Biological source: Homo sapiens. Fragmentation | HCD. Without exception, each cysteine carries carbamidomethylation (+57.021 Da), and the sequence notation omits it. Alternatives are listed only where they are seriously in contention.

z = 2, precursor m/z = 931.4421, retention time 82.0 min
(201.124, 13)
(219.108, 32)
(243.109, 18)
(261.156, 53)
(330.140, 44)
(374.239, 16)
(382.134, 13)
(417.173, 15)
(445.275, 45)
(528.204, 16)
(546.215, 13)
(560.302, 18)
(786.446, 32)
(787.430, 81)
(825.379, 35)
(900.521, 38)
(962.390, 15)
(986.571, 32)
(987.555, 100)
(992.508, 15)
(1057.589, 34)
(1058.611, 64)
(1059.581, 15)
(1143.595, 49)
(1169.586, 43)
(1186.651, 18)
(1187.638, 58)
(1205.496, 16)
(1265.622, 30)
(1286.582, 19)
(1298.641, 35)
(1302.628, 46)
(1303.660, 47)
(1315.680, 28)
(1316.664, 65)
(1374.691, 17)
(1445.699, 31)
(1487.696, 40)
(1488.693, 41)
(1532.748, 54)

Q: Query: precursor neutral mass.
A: It is 1860.870 Da, since (m/z − 1.00728) × 2 gives that value.

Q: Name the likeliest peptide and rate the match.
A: SGGQSEEEASINLN(deam)AINK (98%)

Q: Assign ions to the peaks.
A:
- y2, 261.156
- y3, 374.239
- y4, 445.275
- y5, 560.302
- y7, 787.430
- y8, 900.521
- y9, 987.555
- y11, 1187.638
- y12, 1316.664
- y13, 1445.699
- y14, 1532.748
- b4, 330.140
- b5, 417.173
- b6, 546.215
- y12-18, 1298.641
- b6-18, 528.204
- internal SI, 201.124
- internal GGQ, 243.109